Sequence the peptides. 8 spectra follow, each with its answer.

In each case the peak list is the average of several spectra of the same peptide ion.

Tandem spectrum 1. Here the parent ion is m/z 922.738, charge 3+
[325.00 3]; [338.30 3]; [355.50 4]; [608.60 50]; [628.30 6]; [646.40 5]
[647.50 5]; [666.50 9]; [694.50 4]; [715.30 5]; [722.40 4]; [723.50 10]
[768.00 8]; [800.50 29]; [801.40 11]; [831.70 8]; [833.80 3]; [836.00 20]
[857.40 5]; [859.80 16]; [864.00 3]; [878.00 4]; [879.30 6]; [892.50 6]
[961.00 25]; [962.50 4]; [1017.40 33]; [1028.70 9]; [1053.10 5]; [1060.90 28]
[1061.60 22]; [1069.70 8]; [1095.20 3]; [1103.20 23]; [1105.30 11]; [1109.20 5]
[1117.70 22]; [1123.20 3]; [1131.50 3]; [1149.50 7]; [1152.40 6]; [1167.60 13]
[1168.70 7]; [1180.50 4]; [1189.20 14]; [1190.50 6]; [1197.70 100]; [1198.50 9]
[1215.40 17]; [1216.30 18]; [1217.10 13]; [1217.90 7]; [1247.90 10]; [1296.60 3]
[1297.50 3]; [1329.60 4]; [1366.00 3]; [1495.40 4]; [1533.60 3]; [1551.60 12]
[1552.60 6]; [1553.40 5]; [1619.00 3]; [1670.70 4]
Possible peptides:
#1 DGTVC(cam)ISILHAPGDDPNM(ox)YESSSER (prob. 99%)
Calculated monoisotopic mass: 2765.1909 Da
Explained intensity: 59%
Bond coverage: 13 of 24
From protein: Ubiquitin-conjugating enzyme E2-18 kDa (ubc7, O00102)
Residues: 86-110
Marked peaks:
m/z 608.60: y10++
m/z 628.30: b6-H2O
m/z 646.40: b6
m/z 715.30: b7-H2O
m/z 723.50: y12++
m/z 800.50: y14++
m/z 831.70: y22+++
m/z 836.00: y15++
m/z 857.40: y7
m/z 961.00: y17++
m/z 1017.40: y18++
m/z 1060.90: y19++
m/z 1117.70: y20++
m/z 1149.50: b11-H2O
m/z 1167.60: b11
m/z 1168.70: b11 isotope
m/z 1197.70: y21++
m/z 1215.40: y10
m/z 1296.60: b24++
m/z 1297.50: y23++
m/z 1533.60: b15-H2O
m/z 1551.60: b15
m/z 1552.60: b15 isotope
m/z 1670.70: y15

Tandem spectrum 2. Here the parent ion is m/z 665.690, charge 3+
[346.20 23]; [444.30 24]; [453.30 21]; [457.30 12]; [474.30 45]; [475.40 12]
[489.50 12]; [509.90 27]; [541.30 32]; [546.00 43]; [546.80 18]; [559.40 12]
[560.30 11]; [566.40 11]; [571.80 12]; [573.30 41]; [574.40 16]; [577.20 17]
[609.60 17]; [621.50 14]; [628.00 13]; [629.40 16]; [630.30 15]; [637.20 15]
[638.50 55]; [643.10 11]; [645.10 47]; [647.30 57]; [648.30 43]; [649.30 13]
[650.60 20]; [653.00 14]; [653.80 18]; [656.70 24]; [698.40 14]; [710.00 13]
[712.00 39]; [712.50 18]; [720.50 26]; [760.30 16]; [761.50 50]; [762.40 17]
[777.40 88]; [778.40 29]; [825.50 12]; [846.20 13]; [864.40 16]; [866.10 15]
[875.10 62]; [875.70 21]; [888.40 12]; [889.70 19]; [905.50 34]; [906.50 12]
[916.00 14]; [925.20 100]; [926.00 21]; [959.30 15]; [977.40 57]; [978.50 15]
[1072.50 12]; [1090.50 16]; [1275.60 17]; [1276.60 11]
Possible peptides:
#1 FVGSSVASEIIQGFVQQAK (prob. 99%)
Calculated monoisotopic mass: 1994.0473 Da
Explained intensity: 62%
Bond coverage: 12 of 18
From protein: Coenzyme Q-binding protein coq10, mitochondrial (coq10, Q9USM9)
Residues: 135-153
Marked peaks:
m/z 346.20: y3
m/z 453.30: y8++
m/z 474.30: y4
m/z 475.40: y4 isotope
m/z 489.50: b10++
m/z 509.90: y9++
m/z 546.00: b11++
m/z 566.40: y10++
m/z 573.30: y5
m/z 574.40: y5 isotope
m/z 577.20: b6
m/z 629.40: b13-H2O++
m/z 638.50: b13++
m/z 710.00: y13++
m/z 712.00: b14++
m/z 720.50: y6
m/z 761.50: b15++
m/z 777.40: y7
m/z 778.40: y7 isotope
m/z 825.50: b16++
m/z 864.40: b9
m/z 866.10: y17-H2O++
m/z 875.10: y17++
m/z 888.40: y8-NH3
m/z 889.70: b17++
m/z 905.50: y8
m/z 906.50: y8 isotope
m/z 925.20: b18++
m/z 977.40: b10
m/z 978.50: b10 isotope
m/z 1090.50: b11
m/z 1275.60: b13
m/z 1276.60: b13 isotope

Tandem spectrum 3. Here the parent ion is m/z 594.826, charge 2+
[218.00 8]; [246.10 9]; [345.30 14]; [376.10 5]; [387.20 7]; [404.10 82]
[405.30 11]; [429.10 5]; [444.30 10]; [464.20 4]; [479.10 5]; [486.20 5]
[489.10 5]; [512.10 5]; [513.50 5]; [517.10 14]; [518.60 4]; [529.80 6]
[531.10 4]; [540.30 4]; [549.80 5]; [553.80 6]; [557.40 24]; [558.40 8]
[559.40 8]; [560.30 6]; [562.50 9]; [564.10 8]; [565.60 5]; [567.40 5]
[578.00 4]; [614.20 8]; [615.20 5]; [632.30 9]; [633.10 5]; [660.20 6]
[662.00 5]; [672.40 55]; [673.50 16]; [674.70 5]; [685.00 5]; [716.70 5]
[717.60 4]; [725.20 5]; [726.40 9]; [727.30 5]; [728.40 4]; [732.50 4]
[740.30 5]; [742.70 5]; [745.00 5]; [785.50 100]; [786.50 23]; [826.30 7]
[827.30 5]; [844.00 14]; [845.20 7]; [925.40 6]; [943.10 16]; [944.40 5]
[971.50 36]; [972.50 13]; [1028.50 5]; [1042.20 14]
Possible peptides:
#1 C(cam)GWLDLVVVK (prob. 99%)
Calculated monoisotopic mass: 1187.6373 Da
Explained intensity: 66%
Bond coverage: 8 of 9
From protein: Adenylosuccinate synthetase (ade2, Q02787)
Residues: 316-325
Marked peaks:
m/z 218.00: b2
m/z 246.10: y2
m/z 345.30: y3
m/z 376.10: a3
m/z 404.10: b3
m/z 405.30: b3 isotope
m/z 444.30: y4
m/z 489.10: a4
m/z 517.10: b4
m/z 540.30: y5-NH3
m/z 557.40: y5
m/z 558.40: y5 isotope
m/z 614.20: b5-H2O
m/z 632.30: b5
m/z 672.40: y6
m/z 673.50: y6 isotope
m/z 785.50: y7
m/z 786.50: y7 isotope
m/z 826.30: b7-H2O
m/z 827.30: b7-H2O isotope
m/z 925.40: b8-H2O
m/z 971.50: y8
m/z 972.50: y8 isotope
m/z 1028.50: y9

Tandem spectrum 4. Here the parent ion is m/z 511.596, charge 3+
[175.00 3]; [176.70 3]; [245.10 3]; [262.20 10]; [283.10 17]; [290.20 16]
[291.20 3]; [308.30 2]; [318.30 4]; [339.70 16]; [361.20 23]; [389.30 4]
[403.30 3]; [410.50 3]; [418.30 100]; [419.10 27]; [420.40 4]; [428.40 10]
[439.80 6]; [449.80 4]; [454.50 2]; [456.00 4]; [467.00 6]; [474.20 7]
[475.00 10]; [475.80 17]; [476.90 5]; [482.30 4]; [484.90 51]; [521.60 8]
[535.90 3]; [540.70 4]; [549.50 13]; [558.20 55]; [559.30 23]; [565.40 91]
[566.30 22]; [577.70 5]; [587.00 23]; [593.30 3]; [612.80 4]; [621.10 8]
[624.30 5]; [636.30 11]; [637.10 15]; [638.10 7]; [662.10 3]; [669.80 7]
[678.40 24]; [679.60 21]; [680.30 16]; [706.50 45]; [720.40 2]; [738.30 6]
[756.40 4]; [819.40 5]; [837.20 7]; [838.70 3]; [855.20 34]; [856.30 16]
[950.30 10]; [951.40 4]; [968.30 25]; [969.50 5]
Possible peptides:
#1 EQSFYTVLFGVSR (prob. 99%)
Calculated monoisotopic mass: 1531.7671 Da
Explained intensity: 71%
Bond coverage: 9 of 12
From protein: Probable citrate synthase, mitochondrial (cit1, Q10306)
Residues: 435-447
Marked peaks:
m/z 175.00: y1
m/z 245.10: y2-NH3
m/z 262.20: y2
m/z 283.10: y5++
m/z 339.70: y6++
m/z 361.20: y3
m/z 389.30: y7++
m/z 418.30: y4
m/z 419.10: y4 isotope
m/z 428.40: b7++
m/z 439.80: y8++
m/z 474.20: b4-H2O
m/z 475.80: b8-H2O++
m/z 484.90: b8++
m/z 521.60: y9++
m/z 549.50: b9-H2O++
m/z 558.20: b9++
m/z 565.40: y5
m/z 566.30: y5 isotope
m/z 587.00: b10++
m/z 636.30: b11++
m/z 678.40: y6
m/z 680.30: b12++
m/z 738.30: b6-H2O
m/z 756.40: b6
m/z 855.20: b7
m/z 856.30: b7 isotope
m/z 968.30: b8

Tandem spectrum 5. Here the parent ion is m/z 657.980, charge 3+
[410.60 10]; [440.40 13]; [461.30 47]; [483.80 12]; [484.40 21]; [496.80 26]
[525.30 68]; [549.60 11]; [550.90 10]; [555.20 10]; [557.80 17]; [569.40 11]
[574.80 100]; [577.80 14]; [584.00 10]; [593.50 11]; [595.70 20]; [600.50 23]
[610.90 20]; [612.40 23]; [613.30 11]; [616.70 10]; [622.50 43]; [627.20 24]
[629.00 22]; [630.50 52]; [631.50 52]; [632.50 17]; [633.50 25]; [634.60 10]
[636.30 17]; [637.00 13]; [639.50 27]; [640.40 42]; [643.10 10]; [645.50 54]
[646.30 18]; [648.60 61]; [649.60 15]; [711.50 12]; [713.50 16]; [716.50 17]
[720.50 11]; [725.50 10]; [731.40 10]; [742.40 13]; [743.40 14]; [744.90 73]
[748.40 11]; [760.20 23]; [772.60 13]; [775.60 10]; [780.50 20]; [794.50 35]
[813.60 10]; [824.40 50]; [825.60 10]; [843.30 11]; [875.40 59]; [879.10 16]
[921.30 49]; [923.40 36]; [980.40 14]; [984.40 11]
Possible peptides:
#1 GDPDVGIGLVGAPAC(cam)GDVM(ox)R (prob. 90%)
Calculated monoisotopic mass: 1970.9190 Da
Explained intensity: 36%
Bond coverage: 7 of 19
From protein: Iron sulfur cluster assembly protein 1, mitochondrial (isu1, Q9UTC6)
Residues: 74-93
Marked peaks:
m/z 461.30: y8++
m/z 525.30: y10++
m/z 574.80: y11++ or b13++
m/z 631.50: y12++
m/z 636.30: b7-H2O
m/z 716.50: y14++
m/z 744.90: y15++
m/z 794.50: y16++
m/z 824.40: y7 or b9
m/z 921.30: y8
m/z 923.40: b10
m/z 980.40: b11

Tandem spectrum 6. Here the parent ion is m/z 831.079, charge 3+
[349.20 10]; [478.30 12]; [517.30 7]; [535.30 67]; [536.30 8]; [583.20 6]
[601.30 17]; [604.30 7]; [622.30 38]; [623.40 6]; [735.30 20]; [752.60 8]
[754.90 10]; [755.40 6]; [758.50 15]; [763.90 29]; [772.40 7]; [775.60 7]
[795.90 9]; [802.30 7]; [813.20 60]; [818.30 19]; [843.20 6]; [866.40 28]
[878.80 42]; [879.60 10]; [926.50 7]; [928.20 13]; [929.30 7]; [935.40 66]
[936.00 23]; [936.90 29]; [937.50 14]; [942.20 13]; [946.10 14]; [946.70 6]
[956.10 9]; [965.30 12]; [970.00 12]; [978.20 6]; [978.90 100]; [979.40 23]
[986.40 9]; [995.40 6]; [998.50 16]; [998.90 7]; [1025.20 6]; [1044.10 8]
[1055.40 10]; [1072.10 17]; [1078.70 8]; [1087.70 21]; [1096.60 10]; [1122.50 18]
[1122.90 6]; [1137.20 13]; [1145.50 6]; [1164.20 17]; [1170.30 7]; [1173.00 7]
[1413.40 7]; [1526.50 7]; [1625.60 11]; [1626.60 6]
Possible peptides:
#1 AEVSDVGNAVLDGADLVMLSGETTK (prob. 99%)
Calculated monoisotopic mass: 2490.2159 Da
Explained intensity: 70%
Bond coverage: 16 of 24
From protein: Pyruvate kinase (pyk1, Q10208)
Residues: 320-344
Marked peaks:
m/z 349.20: y3
m/z 478.30: y4
m/z 517.30: y5-H2O
m/z 535.30: y5
m/z 536.30: y5 isotope
m/z 583.20: b6-H2O
m/z 601.30: b6
m/z 604.30: y6-H2O
m/z 622.30: y6
m/z 623.40: y6 isotope
m/z 735.30: y7
m/z 754.90: b16-H2O++
m/z 763.90: b16++
m/z 772.40: b8
m/z 775.60: y15++
m/z 813.20: b17++
m/z 866.40: y8
m/z 878.80: b18++
m/z 926.50: b19-H2O++
m/z 935.40: b19++
m/z 946.10: y19++
m/z 970.00: b20-H2O++
m/z 978.90: b20++
m/z 995.40: y20++
m/z 998.50: b21-H2O++
m/z 1044.10: y21-H2O++
m/z 1055.40: b11
m/z 1072.10: b22++
m/z 1078.70: y10
m/z 1087.70: y22-H2O++
m/z 1096.60: y22++
m/z 1122.50: b23++
m/z 1137.20: y23-H2O++
m/z 1164.20: b24-H2O++
m/z 1173.00: b24++

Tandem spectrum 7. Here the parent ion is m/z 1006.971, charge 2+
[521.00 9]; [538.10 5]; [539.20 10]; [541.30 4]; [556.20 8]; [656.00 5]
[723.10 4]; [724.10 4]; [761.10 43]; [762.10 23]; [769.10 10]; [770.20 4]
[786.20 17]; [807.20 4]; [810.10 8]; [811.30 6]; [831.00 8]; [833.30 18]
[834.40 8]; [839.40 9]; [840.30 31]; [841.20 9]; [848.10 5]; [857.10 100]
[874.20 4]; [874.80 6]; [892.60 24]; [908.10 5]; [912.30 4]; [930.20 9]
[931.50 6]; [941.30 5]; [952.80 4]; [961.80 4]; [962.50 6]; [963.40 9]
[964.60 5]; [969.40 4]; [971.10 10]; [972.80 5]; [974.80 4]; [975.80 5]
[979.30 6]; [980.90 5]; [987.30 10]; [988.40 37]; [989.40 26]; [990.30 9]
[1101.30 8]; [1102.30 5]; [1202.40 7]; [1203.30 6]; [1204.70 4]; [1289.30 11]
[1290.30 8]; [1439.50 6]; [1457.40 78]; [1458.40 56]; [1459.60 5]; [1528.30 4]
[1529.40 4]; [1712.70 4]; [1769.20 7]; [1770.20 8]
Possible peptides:
#1 DNAPSAPASTSGFSFGGFAPK (prob. 99%)
Calculated monoisotopic mass: 2011.9276 Da
Explained intensity: 43%
Bond coverage: 8 of 20
From protein: Nucleoporin nup124 (nup124, Q09904)
Residues: 559-579
Marked peaks:
m/z 538.10: b6-H2O
m/z 539.20: b6-NH3
m/z 556.20: b6
m/z 723.10: y7
m/z 724.10: b8
m/z 810.10: y8
m/z 857.10: y18++
m/z 892.60: y19++
m/z 912.30: b10
m/z 1101.30: y11
m/z 1102.30: y11 isotope
m/z 1202.40: y12
m/z 1289.30: y13
m/z 1439.50: y15-H2O
m/z 1457.40: y15
m/z 1458.40: y15 isotope
m/z 1712.70: y18

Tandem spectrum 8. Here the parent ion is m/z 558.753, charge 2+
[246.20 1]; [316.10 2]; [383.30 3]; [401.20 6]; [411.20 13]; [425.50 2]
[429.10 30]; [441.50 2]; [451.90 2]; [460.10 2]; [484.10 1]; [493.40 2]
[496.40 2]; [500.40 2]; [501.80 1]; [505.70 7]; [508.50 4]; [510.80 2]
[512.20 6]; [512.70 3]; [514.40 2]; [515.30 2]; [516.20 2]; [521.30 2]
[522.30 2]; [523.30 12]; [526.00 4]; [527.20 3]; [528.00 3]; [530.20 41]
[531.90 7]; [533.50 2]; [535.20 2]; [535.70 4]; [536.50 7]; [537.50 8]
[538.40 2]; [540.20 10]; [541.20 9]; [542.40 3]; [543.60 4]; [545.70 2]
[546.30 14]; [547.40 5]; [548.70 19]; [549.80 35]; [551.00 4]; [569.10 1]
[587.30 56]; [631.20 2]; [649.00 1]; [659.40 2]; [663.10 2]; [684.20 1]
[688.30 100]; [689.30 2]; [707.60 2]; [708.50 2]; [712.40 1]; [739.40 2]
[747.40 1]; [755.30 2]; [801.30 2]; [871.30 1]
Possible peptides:
#1 C(pyrocam)ATITPDEAR (prob. 99%)
Calculated monoisotopic mass: 1115.4917 Da
Explained intensity: 59%
Bond coverage: 4 of 9
From protein: Probable isocitrate dehydrogenase [NADP], mitochondrial (idp1, O14254)
Residues: 104-113
Marked peaks:
m/z 411.20: b4-H2O
m/z 429.10: b4
m/z 451.90: y8++
m/z 512.20: b5-H2O
m/z 530.20: b5
m/z 549.80: parent-H2O++
m/z 587.30: y5
m/z 688.30: y6
m/z 689.30: y6 isotope
m/z 801.30: y7

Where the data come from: The biological material was derived from Schizosaccharomyces pombe. Fragmentation mode: CID. Low-resolution MS/MS; allow 0.5 m/z on fragment masses.